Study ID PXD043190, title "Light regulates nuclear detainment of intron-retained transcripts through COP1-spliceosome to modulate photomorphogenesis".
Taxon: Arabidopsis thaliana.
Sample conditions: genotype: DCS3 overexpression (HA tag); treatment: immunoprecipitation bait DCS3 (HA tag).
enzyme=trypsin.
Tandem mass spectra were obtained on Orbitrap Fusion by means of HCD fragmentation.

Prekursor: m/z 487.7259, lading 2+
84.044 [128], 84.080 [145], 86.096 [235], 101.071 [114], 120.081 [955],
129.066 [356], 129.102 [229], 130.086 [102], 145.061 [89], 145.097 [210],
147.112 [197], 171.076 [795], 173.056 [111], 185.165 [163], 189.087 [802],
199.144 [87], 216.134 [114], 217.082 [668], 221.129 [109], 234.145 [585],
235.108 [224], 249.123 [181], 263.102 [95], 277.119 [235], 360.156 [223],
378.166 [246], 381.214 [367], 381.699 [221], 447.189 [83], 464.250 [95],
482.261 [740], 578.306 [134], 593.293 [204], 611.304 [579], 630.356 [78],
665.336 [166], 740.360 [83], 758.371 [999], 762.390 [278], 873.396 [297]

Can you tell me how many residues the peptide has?
Length: 8 residues.

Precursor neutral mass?
The calculation (m/z − 1.00728) × 2 returns 973.437 Da.

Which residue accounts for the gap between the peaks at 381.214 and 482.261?
The spacing comes out at 101.047. That corresponds to threonine (T), residue mass 101.048.

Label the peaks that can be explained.
147.112: y1, 234.145: y2, 381.214: y3, 482.261: y4, 611.304: y5, 758.371: y6, 873.396: y7, 217.082: b2, 129.102: y1-H2O, 130.086: y1-NH3, 216.134: y2-H2O, 464.250: y4-H2O, 593.293: y5-H2O, 740.360: y6-H2O, 189.087: a2, 221.129: int TF-CO, 235.108: int FS, 249.123: int TF, 263.102: int DF, 277.119: int FE, 360.156: int FET-H2O, 378.166: int FET, 84.044: imm. E-H2O, 84.080: imm. K-NH3, 120.081: imm. F

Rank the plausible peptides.
TDFETFSK 0.99

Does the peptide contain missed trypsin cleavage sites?
Zero.

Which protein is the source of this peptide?
Paired amphipathic helix protein Sin3-like 3 (SNL3, O48686), residues 914 to 921 (shared; other genes: 4).